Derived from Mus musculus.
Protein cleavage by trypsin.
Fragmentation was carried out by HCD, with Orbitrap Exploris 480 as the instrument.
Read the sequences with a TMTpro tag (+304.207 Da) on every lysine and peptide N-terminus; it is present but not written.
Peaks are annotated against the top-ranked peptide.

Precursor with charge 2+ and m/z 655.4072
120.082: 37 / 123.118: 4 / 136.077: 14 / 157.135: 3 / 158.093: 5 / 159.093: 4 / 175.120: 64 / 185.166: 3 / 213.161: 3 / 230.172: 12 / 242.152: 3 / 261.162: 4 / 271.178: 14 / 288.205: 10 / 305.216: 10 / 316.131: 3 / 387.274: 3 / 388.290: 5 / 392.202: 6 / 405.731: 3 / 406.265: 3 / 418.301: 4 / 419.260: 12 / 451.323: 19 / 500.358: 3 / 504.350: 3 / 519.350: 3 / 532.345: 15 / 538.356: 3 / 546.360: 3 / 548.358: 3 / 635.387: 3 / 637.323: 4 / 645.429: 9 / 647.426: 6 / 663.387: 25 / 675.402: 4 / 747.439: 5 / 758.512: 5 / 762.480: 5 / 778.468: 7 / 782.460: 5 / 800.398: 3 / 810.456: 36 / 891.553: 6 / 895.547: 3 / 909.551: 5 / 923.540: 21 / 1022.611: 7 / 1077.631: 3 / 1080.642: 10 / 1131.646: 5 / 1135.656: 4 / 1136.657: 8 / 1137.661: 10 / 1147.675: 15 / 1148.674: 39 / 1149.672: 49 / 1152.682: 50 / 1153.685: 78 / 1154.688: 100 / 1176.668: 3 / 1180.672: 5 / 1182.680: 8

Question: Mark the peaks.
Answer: 175.12 is y1+; 288.21 is y2+; 387.27 is y3+; 500.36 is y4+; 647.43 is y5+; 778.47 is y6+; 891.55 is y7+; 419.26 is b1+; 532.35 is b2+; 663.39 is b3+; 810.46 is b4+; 923.54 is b5+; 1022.61 is b6+; 158.09 is y1-NH3+; 271.18 is y2-NH3+; 504.35 is a2+; 635.39 is a3+; 782.46 is a4+; 895.55 is a5+; 392.20 is internal LMF; 120.08 is imm F; 305.22 is intact tag

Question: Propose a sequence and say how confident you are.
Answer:
* NLMFLVLR	99%